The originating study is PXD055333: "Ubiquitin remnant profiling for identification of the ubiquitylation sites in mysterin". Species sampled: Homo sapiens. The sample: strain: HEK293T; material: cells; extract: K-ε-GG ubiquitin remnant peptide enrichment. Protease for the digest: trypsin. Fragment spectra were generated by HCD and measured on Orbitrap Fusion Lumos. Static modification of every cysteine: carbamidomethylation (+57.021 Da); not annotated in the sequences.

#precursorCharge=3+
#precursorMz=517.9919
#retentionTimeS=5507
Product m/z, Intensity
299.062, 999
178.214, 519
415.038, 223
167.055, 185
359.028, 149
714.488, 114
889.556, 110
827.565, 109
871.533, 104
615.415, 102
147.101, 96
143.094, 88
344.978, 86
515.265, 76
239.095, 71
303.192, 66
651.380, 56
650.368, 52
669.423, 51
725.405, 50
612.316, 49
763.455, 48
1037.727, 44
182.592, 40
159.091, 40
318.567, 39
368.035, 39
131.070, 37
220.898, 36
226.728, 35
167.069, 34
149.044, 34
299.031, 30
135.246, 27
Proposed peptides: {"WTNIPLLVKILK[GG]": "fair, 80%", "WTNIPLLVK[GG]ILK": "speculative, 10%"}
These differ only in where the modification sits.
Taxon: Homo sapiens
Fragment annotation, assuming the first:
- 159.091: Imm-W
- 515.265: b4
- 612.316: b5
- 615.415: y4
- 714.488: y5
- 725.405: b6
- 827.565: y6
- 1037.727: y8